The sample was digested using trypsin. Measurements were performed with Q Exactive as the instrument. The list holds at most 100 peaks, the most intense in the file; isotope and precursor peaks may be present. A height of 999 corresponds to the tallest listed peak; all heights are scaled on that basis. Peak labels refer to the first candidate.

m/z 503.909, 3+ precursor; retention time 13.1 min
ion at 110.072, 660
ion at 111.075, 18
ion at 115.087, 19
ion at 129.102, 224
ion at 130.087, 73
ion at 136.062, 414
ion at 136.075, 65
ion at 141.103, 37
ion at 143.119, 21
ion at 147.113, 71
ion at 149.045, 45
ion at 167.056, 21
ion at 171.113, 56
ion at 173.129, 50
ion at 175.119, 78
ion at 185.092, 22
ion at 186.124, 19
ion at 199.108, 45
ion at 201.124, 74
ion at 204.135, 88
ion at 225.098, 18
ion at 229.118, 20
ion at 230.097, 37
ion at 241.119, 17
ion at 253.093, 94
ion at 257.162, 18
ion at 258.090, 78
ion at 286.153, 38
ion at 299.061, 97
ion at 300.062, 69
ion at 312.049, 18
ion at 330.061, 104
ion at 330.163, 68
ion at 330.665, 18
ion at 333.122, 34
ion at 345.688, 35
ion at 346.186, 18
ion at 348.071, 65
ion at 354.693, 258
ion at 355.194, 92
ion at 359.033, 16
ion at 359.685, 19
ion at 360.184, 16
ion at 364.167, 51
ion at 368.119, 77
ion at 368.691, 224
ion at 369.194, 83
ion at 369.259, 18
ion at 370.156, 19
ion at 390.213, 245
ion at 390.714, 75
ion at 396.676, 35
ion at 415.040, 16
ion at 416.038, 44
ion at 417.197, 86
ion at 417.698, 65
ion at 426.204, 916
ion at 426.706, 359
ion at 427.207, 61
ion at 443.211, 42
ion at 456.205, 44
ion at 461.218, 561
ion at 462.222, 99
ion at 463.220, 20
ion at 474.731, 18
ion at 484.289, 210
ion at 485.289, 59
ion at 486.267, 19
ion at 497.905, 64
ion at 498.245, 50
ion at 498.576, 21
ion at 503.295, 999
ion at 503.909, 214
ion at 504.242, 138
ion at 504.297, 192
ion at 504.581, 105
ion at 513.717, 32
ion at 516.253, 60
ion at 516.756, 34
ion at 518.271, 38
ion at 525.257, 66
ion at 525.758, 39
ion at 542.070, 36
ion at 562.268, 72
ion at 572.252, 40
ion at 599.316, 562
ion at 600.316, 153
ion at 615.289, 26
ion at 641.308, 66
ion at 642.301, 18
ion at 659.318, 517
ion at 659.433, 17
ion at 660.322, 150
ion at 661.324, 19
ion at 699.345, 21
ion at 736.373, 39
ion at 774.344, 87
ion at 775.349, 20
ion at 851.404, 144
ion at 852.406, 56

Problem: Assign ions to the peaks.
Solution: 147.113 [y1 +K] | 204.135 [y2 +G] | 364.167 [y3 +C[Carbamidomethyl]] | 461.218 [y4 +P] | 562.268 [y5 +T] | 659.318 [y6 +P] | 330.163 [y6++] | 774.344 [y7 +D] | 456.205 [y8++ +H] | 513.717 [y9++ +D] | 369.259 [b3 +RVL] | 484.289 [b4 +D] | 599.316 [b5 +D] | 736.373 [b6 +H] | 368.691 [b6++] | 851.404 [b7 +D] | 426.204 [b7++] | 474.731 [b8++ +P] | 525.257 [b9++ +T] | 129.102 [y1-H2O] | 130.087 [y1-NH3] | 186.124 [y2-H2O] | 443.211 [y4-H2O] | 641.308 [y6-H2O] | 642.301 [y6-NH3] | 359.685 [b6-H2O++] | 417.197 [b7-H2O++] | 516.253 [b9-H2O++] | 497.905 [p-H2O+++] | 503.909 [p+++] | 171.113 [internal PT-CO] | 199.108 [internal PT] | 201.124 [internal LD-CO] | 225.098 [internal DH-CO] | 229.118 [internal LD] | 230.097 [internal PC[Carbamidomethyl]-CO] | 253.093 [internal DH] | 258.090 [internal PC[Carbamidomethyl]] | 368.119 [internal DDH] | 110.072 [imm. H] | 111.075 [imm. H isotope] | 330.665 [y6++ isotope] | 360.184 [b6-H2O++ isotope] | 369.194 [b6++ isotope] | 417.698 [b7-H2O++ isotope] | 426.706 [b7++ isotope] | 427.207 [b7++ 2nd isotope] | 462.222 [y4 isotope] | 463.220 [y4 2nd isotope] | 485.289 [b4 isotope] | 498.245 [p-H2O+++ isotope] | 498.576 [p-H2O+++ 2nd isotope] | 504.242 [p+++ isotope] | 504.581 [p+++ 2nd isotope] | 516.756 [b9-H2O++ isotope] | 525.758 [b9++ isotope] | 600.316 [b5 isotope] | 660.322 [y6 isotope] | 661.324 [y6 2nd isotope] | 775.349 [y7 isotope] | 852.406 [b7 isotope]

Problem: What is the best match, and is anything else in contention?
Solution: RVLDDHDPTPC[Carbamidomethyl]GK
Certainty: 0.99
Also possible: none in contention

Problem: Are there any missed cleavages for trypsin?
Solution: 1 missed: after R1.

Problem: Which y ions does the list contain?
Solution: y1, y2, y3, y4, y5, y6, y7, y8 and y9.

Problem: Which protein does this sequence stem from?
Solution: DNA 3'-5' helicase (GPY51_10435, A0A6L9JJ40), residues 467 to 479.